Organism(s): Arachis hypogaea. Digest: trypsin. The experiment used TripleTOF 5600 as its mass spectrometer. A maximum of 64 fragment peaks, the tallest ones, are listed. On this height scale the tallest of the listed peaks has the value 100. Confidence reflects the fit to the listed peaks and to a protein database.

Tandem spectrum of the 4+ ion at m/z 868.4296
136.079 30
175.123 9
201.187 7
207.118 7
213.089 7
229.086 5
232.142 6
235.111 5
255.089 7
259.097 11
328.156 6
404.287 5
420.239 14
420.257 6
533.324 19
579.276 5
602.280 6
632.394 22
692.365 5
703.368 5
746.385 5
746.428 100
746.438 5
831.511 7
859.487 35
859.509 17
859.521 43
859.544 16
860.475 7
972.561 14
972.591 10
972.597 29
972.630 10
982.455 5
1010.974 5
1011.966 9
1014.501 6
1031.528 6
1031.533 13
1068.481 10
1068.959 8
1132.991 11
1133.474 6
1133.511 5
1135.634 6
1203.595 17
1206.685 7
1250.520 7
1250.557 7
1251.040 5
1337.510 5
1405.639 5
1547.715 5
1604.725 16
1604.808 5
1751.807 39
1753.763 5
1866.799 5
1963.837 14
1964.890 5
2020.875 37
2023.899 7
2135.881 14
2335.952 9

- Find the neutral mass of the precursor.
  (m/z − 1.00728) × 4 = 3469.689 Da.

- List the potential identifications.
  1. (itraq8)-DLVNILYAEN(deam)GPDFGAASDGDGDRNMILGR (90%)

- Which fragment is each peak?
  y2 (232.142) | y7 (859.487) | y9 (1031.533) | y11 (1203.595) | y13 (1405.639) | y15 (1547.715) | y16 (1604.725) | y17 (1751.807) | y19 2+ (982.455) | y20 (2020.875) | y20 2+ (1010.974) | y21 2+ (1068.481) | y22 2+ (1132.991) | b1 (420.239) | b2 (533.324) | b3 (632.394) | b4 (746.438) | b5 (859.521) | b6 (972.597) | b8 (1206.685) | y9-NH3 (1014.501)

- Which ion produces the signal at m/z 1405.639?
  The peak at m/z 1405.639 belongs to y13, i.e. the last 13 residues (SDGDGDRNMILGR), charge 1+.

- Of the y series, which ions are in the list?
  y2, y7, y9, y11, y13, y15, y16, y17, y19, y20, y21 and y22.